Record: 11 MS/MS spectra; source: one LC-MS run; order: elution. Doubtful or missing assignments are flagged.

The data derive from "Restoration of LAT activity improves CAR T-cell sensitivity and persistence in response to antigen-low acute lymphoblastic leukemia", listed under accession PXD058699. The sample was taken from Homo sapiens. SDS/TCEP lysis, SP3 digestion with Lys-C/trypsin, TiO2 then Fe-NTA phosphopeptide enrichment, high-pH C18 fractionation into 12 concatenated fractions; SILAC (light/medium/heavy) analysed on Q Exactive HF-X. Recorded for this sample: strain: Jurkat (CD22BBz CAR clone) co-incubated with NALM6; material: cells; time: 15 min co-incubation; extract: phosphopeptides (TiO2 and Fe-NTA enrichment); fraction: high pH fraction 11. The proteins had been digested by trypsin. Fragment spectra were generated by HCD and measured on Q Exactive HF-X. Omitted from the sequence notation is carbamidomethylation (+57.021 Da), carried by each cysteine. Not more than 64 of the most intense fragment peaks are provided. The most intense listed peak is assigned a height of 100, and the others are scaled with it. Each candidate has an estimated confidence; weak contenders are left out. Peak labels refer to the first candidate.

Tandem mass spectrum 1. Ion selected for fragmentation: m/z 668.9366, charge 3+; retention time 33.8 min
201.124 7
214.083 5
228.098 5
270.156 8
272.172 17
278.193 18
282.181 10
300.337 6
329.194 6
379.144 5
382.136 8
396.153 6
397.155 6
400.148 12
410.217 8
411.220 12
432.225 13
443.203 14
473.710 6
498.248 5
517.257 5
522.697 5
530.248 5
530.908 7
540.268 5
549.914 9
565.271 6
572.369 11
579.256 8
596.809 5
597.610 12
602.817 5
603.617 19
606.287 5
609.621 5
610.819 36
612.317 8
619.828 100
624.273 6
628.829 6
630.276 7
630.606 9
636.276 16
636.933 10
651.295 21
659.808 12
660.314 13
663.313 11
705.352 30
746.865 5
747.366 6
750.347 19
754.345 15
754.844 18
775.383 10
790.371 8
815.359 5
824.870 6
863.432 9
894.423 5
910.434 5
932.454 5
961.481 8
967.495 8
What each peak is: b5-H3PO4 = 400.148, y4 = 432.225, b10-H3PO4²⁺ = 522.697, y6 = 606.287, p-H3PO4³⁺ = 636.276, y7 = 663.313, y14-H3PO4²⁺ = 705.352, y8 = 750.347, y14²⁺ = 754.345, y14²⁺ isotope = 754.844, y9 = 863.432, y10-H3PO4 = 932.454
Candidate peptides:
  DGSGT[Phospho]PSRHS[Phospho]LSGSSPGMK [low, 45%]
  DGSGT[Phospho]PS[Phospho]RHSLSGSSPGMK [very low, 20%]
  DGS[Phospho]GTPSRHS[Phospho]LSGSSPGMK [very low, 15%]
  DGS[Phospho]GTPS[Phospho]RHSLSGSSPGMK [very low, 10%]
The fragments leave the site open.
Measured neutral mass: 2003.788 Da

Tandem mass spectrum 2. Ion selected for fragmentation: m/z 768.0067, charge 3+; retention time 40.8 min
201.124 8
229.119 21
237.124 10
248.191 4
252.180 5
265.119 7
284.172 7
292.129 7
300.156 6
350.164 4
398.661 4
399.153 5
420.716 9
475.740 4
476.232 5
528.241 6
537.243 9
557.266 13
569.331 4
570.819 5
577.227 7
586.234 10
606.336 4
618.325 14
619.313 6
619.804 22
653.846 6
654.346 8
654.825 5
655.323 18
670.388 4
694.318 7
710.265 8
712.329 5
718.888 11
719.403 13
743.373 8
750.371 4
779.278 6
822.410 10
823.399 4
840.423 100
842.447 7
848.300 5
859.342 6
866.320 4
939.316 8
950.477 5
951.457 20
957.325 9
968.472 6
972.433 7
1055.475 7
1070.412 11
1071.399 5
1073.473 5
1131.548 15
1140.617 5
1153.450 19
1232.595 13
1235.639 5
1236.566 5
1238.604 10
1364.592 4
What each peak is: int. TY-CO = 237.124, int. TY = 265.119, y2 = 284.172, int. YQ = 292.129, b8-H3PO4²⁺ = 350.164, b8²⁺ = 399.153, y8²⁺ = 420.716, y9-H2O²⁺ = 475.740, y9-NH3²⁺ = 476.232, b11-H3PO4²⁺ = 537.243, y5 = 557.266, b11-H2O²⁺ = 577.227, b11²⁺ = 586.234, b7 = 710.265, y7 = 743.373, y8-H2O = 822.410, y8-NH3 = 823.399, y8 = 840.423, b9-H2O = 939.316, y9-H2O = 950.477, y9-NH3 = 951.457, b9 = 957.325, b10-H3PO4 = 972.433, b10 = 1070.412, y10 = 1131.548, b11-H2O = 1153.450, y11 = 1232.595
Candidate peptides:
  RAGS[Phospho]SGNSCITYQPSVSGEHK [low, 50%]
  RAGSS[Phospho]GNSCITYQPSVSGEHK [low, 45%]
The fragments leave the site open.
Measured neutral mass: 2300.998 Da

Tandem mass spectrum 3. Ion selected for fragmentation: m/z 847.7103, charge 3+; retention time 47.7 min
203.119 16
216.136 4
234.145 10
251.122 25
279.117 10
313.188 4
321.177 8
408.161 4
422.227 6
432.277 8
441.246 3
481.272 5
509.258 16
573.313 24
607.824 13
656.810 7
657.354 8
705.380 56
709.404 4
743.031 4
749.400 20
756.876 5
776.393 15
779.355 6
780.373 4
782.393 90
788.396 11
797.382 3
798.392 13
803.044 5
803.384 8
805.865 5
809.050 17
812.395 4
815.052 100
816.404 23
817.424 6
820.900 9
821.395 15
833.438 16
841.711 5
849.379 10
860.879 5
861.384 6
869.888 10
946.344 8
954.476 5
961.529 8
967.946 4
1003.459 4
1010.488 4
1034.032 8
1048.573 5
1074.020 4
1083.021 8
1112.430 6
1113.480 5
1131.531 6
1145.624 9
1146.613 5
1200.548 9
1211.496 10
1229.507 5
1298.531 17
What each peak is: y2-H2O = 216.136, y2 = 234.145, a2 = 251.122, b2 = 279.117, int. PSK = 313.188, y3 = 321.177, b3 = 408.161, y4 = 422.227, int. PSKQ = 441.246, y9²⁺ = 481.272, y5 = 509.258, y11²⁺ = 573.313, y12-H3PO4²⁺ = 607.824, y12²⁺ = 656.810, y13-H3PO4²⁺ = 657.354, y7 = 705.380, y15-H3PO4²⁺ = 749.400, b6 = 779.355, y15²⁺ = 798.392, b14-H3PO4²⁺ = 805.865, p-H3PO4³⁺ = 815.052, y8-NH3 = 816.404, y8 = 833.438, p-H2O³⁺ = 841.711, b15-H3PO4²⁺ = 869.888, b7 = 946.344, y18-H3PO4²⁺ = 954.476, y9 = 961.529, b17-H3PO4²⁺ = 967.946, y18²⁺ = 1003.459, y10 = 1048.573, y20-H3PO4²⁺ = 1083.021, b9-H2O = 1112.430, b10-H3PO4 = 1131.531, y11 = 1145.624, b10-H2O = 1211.496, b10 = 1229.507, b11-H3PO4 = 1298.531
Candidate peptides:
  FMEQSRS[Phospho]PSVS[Phospho]PSKQPVSTSSK [fairly high, 95%]
Bond coverage: 15 of 21 | Measured neutral mass: 2540.109 Da | Order taken from the database: F1-M2, S5-R6, P8-V10, P16-V17, S21-K22

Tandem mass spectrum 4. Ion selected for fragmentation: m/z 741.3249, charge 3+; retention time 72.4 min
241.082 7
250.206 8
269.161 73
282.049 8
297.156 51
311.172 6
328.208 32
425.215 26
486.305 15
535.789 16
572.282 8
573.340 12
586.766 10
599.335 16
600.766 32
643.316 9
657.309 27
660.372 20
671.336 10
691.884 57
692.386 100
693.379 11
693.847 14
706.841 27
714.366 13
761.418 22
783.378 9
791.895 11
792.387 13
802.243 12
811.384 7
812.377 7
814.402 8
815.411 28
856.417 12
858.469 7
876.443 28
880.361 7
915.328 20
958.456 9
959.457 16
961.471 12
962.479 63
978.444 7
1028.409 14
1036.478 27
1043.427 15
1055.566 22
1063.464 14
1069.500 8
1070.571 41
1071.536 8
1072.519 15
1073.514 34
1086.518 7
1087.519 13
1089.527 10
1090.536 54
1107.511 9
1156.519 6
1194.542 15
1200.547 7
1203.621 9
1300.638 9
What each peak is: y4 = 486.305, y5 = 573.340, y6 = 660.372, y7 = 761.418, b6 = 802.243, y8 = 876.443, b7 = 915.328, b8 = 1028.409, y9 = 1036.478, y10 = 1107.511, y11 = 1194.542
Candidate peptides:
  TRS[Phospho]M[Oxidation]DDLLSACDTSSPLTR [medium, 75%]
  T[Phospho]RSM[Oxidation]DDLLSACDTSSPLTR [very low, 25%]
The fragments leave the site open.
Measured neutral mass: 2220.953 Da

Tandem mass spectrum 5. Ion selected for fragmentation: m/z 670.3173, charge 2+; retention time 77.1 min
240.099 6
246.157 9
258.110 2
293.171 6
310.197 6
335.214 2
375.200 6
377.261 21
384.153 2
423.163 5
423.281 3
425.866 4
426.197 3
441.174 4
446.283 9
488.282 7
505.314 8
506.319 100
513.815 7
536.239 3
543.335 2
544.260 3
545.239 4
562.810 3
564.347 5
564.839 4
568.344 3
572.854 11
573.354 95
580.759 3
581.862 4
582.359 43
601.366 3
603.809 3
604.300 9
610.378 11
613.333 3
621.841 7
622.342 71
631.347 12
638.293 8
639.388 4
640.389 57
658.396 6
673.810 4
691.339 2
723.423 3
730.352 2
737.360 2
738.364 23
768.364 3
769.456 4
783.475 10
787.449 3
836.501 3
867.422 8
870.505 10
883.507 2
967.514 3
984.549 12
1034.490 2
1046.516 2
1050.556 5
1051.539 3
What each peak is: b2-H2O = 240.099, y2 = 246.157, b2 = 258.110, y3 = 375.200, b4-H2O = 441.174, y4 = 488.282, y5 = 601.366, y6 = 768.364, y7-H3PO4 = 783.475, y8-H3PO4 = 870.505, y9-H3PO4 = 984.549
Candidate peptides:
  EQNSLS[Phospho]LLEAR [fairly high, 85%]
  anything else [very low, 15%]
Bond coverage: 6 of 10 | Measured neutral mass: 1338.620 Da | Order taken from the database: E1-Q2, N3-L5, A10-R11

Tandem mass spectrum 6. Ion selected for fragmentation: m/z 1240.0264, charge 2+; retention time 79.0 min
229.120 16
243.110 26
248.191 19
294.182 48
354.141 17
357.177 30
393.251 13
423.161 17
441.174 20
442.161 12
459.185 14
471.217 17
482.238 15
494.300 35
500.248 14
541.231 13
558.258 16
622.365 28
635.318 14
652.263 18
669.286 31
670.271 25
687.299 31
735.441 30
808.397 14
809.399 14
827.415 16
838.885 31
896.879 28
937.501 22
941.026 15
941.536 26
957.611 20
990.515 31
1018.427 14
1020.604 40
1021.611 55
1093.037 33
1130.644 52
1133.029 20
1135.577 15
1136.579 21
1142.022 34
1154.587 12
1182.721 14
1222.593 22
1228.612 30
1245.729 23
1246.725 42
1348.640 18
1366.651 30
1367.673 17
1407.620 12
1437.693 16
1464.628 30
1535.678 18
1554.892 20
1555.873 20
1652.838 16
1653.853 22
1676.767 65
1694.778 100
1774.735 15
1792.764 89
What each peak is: b2 = 229.120, int. QN = 243.110, y2 = 294.182, b3 = 357.177, y3 = 393.251, int. EQNS = 459.185, b4 = 471.217, y4 = 494.300, b5-NH3 = 541.231, b5 = 558.258, y5 = 622.365, b6-H2O = 669.286, b6-NH3 = 670.271, b6 = 687.299, y6 = 735.441, y16²⁺ = 896.879, y8 = 937.501, y10-H3PO4 = 1135.577, y10-H3PO4 isotope = 1136.579, y11-H3PO4 = 1222.593, y13-H3PO4 = 1366.651, y12 = 1407.620, y14-H3PO4 = 1437.693, y13 = 1464.628, y14 = 1535.678, y16-H3PO4 = 1694.778, y16-H2O = 1774.735, y16 = 1792.764
Candidate peptides:
  VEQNSEPCAGSSS[Phospho]ESDLQTVFK [medium, 75%]
  VEQNSEPCAGSS[Phospho]SESDLQTVFK [very low, 10%]
  VEQNSEPCAGSSSES[Phospho]DLQTVFK [very low, 5%]
The fragments leave the site open.
Measured neutral mass: 2478.038 Da

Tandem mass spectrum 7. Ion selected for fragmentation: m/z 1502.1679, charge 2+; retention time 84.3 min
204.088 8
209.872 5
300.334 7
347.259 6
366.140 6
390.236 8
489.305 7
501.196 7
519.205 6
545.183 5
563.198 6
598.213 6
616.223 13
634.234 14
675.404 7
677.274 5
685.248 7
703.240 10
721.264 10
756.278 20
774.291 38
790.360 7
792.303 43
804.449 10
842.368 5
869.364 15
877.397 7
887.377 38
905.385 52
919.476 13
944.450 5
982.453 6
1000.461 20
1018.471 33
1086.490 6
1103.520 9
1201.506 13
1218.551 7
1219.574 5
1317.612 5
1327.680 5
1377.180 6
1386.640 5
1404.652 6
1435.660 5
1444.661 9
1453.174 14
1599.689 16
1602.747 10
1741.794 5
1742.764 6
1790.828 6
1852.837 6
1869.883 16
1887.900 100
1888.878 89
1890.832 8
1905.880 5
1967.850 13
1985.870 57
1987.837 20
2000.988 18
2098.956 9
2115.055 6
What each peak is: y3 = 390.236, y4 = 489.305, b6-H2O = 545.183, b6 = 563.198, b7-H2O = 616.223, b7 = 634.234, y6 = 675.404, b8 = 721.264, b9-H2O = 774.291, b9 = 792.303, y7 = 804.449, y15-NH3²⁺ = 842.368, a10 = 877.397, b10-H2O = 887.377, b10 = 905.385, y8 = 919.476, y18-H3PO4²⁺ = 944.450, b11-H2O = 1000.461, b11 = 1018.471, y10-H3PO4 = 1103.520, y10 = 1201.506, y11-H3PO4 = 1218.551, y12-H3PO4 = 1317.612, b15-H2O = 1386.640, b15 = 1404.652, y28-H2O²⁺ = 1435.660, y28²⁺ = 1444.661, p-H3PO4²⁺ = 1453.174, y14 = 1599.689, y15-H3PO4 = 1602.747, y17-H3PO4 = 1790.828, y18-H3PO4 = 1887.900, y18-H2O = 1967.850, y18 = 1985.870, y19-H3PO4 = 2000.988, y19 = 2098.956
Candidate peptides:
  DSGSDTASAIIPSTTPSVDS[Phospho]DDESVVKDK [high, 99%]
Bond coverage: 14 of 28 | Measured neutral mass: 3002.321 Da | Order taken from the database: S2-T6, P12-T15, P16-D19, S20-D21, S24-V25, K27-K29

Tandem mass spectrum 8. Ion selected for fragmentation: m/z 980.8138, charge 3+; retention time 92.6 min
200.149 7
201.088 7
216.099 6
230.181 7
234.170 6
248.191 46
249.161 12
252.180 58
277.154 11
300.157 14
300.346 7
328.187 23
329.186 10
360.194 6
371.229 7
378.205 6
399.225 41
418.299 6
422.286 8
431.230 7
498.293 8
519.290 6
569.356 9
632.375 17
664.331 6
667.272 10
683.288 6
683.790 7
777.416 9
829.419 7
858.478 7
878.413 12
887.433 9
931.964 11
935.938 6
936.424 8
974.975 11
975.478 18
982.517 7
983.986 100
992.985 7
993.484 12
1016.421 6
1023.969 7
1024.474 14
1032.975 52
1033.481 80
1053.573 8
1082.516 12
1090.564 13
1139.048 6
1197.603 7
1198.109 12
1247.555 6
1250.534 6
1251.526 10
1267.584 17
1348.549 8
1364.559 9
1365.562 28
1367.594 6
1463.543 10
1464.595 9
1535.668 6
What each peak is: a2 = 249.161, b2 = 277.154, b3-H2O = 360.194, int. ITVG = 371.229, b3 = 378.205, b4-H2O = 431.230, y5 = 519.290, y6 = 632.375, b6 = 664.331, int. PPDNQD = 667.272, b7 = 777.416, y15-H3PO4²⁺ = 829.419, b8-H2O = 858.478, y15²⁺ = 878.413, y18-H3PO4²⁺ = 983.986, y18-H2O²⁺ = 1023.969, y18-H2O²⁺ isotope = 1024.474, y18²⁺ = 1032.975, y18²⁺ isotope = 1033.481, b10-NH3 = 1053.573, y19²⁺ = 1082.516, y20²⁺ = 1139.048, y22-H3PO4²⁺ = 1197.603, y22-H3PO4²⁺ isotope = 1198.109
Candidate peptides:
  YLTASQLVPPDNQDTRS[Phospho]NLDITVGSR [medium, 65%]
  YLTASQLVPPDNQDT[Phospho]RSNLDITVGSR [very low, 20%]
The fragments leave the site open.
Measured neutral mass: 2939.420 Da

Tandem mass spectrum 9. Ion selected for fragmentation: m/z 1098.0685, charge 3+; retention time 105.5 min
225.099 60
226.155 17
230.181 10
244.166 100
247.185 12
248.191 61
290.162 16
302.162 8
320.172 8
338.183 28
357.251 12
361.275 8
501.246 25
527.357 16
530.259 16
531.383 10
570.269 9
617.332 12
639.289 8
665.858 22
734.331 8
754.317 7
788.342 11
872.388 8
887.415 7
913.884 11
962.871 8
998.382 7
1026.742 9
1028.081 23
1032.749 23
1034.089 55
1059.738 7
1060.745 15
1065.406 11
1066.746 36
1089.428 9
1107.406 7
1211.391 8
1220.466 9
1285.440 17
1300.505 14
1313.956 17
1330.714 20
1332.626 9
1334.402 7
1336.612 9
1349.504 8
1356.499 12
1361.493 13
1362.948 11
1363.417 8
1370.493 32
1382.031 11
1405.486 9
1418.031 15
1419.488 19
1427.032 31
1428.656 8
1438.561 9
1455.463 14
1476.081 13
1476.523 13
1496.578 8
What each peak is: b2 = 225.099, y2-H2O = 226.155, y2 = 244.166, b3-H2O = 320.172, b3 = 338.183, y3 = 357.251, b4 = 501.246, y5 = 527.357, b5-H3PO4 = 570.269, p-H3PO4³⁺ = 1065.406, b10-H3PO4 = 1211.391, y20-H2O²⁺ = 1220.466, b22-H3PO4²⁺ = 1362.948, b23-H3PO4²⁺ = 1419.488, b12-H3PO4 = 1455.463
Candidate peptides:
  HSIYS[Phospho]S[Phospho]DEDDEDFEMCDHDYDGLLPK [fairly high, 85%]
  anything else [very low, 15%]
Bond coverage: 6 of 25 | Measured neutral mass: 3291.184 Da | Order taken from the database: H1-S2, S5-D21, G22-L23, P25-K26

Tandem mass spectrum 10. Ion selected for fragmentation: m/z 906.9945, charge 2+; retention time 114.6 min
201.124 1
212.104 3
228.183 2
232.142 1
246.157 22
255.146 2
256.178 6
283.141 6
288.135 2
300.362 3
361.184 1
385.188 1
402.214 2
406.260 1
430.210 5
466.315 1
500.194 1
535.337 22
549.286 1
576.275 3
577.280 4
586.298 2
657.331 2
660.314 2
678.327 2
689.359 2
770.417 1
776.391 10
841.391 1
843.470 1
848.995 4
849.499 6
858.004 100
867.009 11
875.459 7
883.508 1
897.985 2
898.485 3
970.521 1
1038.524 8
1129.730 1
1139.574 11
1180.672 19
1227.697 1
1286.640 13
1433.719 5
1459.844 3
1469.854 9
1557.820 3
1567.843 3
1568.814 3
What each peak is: int. LS = 201.124, a2 = 228.183, y2 = 246.157, b2 = 256.178, y3 = 361.184, b4 = 466.315, b5-H3PO4 = 535.337, y6 = 586.298, y7 = 657.331, y8 = 770.417, p-H3PO4²⁺ = 858.004, y9 = 883.508, p-H2O²⁺ = 897.985, p-NH3²⁺ = 898.485, y10 = 970.521, b11-H3PO4 = 1129.730, y12 = 1180.672, b11 = 1227.697, y15-H3PO4 = 1459.844, b15-H3PO4 = 1469.854, y15 = 1557.820, b15 = 1567.843
Candidate peptides:
  RVPLS[Phospho]PLSLLAGPADAR [high, 99%]
Bond coverage: 10 of 16 | Measured neutral mass: 1811.974 Da | Order taken from the database: R1-V2, P3-L4, P6-L7, G12-A14, A16-R17

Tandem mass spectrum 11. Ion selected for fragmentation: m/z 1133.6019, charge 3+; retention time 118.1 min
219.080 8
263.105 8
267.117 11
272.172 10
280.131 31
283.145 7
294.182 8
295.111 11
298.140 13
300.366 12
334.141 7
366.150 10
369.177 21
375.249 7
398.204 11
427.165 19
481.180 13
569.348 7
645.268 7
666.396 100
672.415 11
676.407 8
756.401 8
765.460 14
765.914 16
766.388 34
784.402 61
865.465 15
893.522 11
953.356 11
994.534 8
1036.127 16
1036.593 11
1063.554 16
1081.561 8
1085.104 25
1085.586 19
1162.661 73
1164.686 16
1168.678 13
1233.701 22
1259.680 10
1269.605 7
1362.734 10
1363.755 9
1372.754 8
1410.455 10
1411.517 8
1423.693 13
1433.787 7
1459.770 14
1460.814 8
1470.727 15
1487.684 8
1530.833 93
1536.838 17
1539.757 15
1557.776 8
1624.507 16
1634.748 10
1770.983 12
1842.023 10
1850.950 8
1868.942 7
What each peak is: y2 = 272.172, int. PAE-H2O = 280.131, int. VPP = 294.182, int. PAE = 298.140, int. PAEA = 369.177, int. PTAQ = 398.204, y5 = 569.348, y6 = 666.396, a7 = 756.401, y7 = 765.460, y15²⁺ = 765.914, b7-H2O = 766.388, b7 = 784.402, y8 = 893.522, b9 = 994.534, b10-H3PO4 = 1063.554, y11 = 1162.661, y12 = 1233.701, y24²⁺ = 1259.680, y13 = 1362.734, b13-H3PO4 = 1372.754, y14 = 1433.787, b14-H3PO4 = 1459.770, b13 = 1470.727, y15 = 1530.833, b14-H2O = 1539.757, b14 = 1557.776, b17-H3PO4 = 1770.983, y18 = 1842.023, b17-H2O = 1850.950, b17 = 1868.942
Candidate peptides:
  HAPTYTIPLS[Phospho]PVLSPTLPAEAPTAQVPPSLPR [fairly high, 85%]
  HAPTYTIPLSPVLS[Phospho]PTLPAEAPTAQVPPSLPR [very low, 10%]
The fragments leave the site open.
Bond coverage: 15 of 31 | Measured neutral mass: 3397.784 Da | Order taken from the database: H1-I7, S10-L13, P15-L17, P22-A24, P28-L30, P31-R32